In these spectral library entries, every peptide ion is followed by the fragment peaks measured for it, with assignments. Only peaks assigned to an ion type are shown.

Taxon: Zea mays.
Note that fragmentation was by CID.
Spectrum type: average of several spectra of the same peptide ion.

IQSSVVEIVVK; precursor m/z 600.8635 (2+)
225.123	6 <b2-NH3>
242.145	10 <b2>
246.178	7 <y2>
329.176	7 <b3>
345.244	6 <y3>
458.327	8 <y4>
535.308	22 <y10-H2O++>
544.312	13 <y10++>
587.368	18 <y5>
591.849	9 <precursor-H2O++>
597.315	7 <b6-NH3>
686.436	33 <y6>
743.386	6 <b7>
785.509	15 <y7>
872.532	26 <y8>
959.565	100 <y9>
1070.592	12 <y10-NH3>
1087.621	12 <y10>
Certainty: secure

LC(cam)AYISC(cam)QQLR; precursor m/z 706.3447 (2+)
232.068	4 <int. C(cam)A>
246.123	6 <a2>
274.116	17 <b2>
288.198	4 <y2>
345.154	35 <b3>
395.129	13 <int. C(cam)AY>
416.251	4 <y3>
480.220	18 <a4>
508.214	27 <b4>
534.258	5 <y8++>
544.314	8 <y4>
593.301	10 <a5>
621.297	9 <b5>
649.790	9 <y10++>
650.295	9 <y10++ isotope>
704.340	26 <y5>
774.336	5 <y6-NH3>
791.369	100 <y6>
904.455	70 <y7>
1067.516	42 <y8>
1138.550	53 <y9>
1298.586	5 <y10>
Certainty: secure